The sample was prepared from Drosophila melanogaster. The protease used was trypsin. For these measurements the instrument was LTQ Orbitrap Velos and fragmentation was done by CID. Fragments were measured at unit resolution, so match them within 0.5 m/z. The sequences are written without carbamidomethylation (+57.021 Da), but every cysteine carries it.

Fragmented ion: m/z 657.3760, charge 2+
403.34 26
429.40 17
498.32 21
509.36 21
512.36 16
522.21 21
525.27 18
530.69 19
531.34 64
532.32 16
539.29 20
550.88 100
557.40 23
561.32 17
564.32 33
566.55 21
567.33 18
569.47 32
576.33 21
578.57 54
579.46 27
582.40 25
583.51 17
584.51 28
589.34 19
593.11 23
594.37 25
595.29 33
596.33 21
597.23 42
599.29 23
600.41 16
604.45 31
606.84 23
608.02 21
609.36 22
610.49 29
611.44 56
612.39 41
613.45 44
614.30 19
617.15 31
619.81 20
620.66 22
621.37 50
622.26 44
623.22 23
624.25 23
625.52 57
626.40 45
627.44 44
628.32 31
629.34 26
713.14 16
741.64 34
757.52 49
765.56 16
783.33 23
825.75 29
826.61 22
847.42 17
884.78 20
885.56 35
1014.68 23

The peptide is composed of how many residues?
Length: 11 residues.

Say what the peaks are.
403.34 y3 +IDR, 531.34 y4 +Q, 757.52 y6 +LL, 885.56 y7 +Q, 1014.68 y8 +E, 564.32 y9^2 +L, 429.40 b4, 557.40 b5 +Q, 783.33 b7 +LL, 539.29 b5-H2O, 765.56 b7-H2O, 532.32 y4 isotope

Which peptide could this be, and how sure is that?
SVLEQLLQIDR
Conf.: very strong
Not ruled out: none

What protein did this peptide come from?
Probable cytochrome P450 12c1, mitochondrial (Cyp12c1, Q9VVR9), residues 300 to 310.

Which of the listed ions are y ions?
y3, y4, y6, y7, y8 and y9.

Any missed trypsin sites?
No.

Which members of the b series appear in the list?
b4, b5 and b7.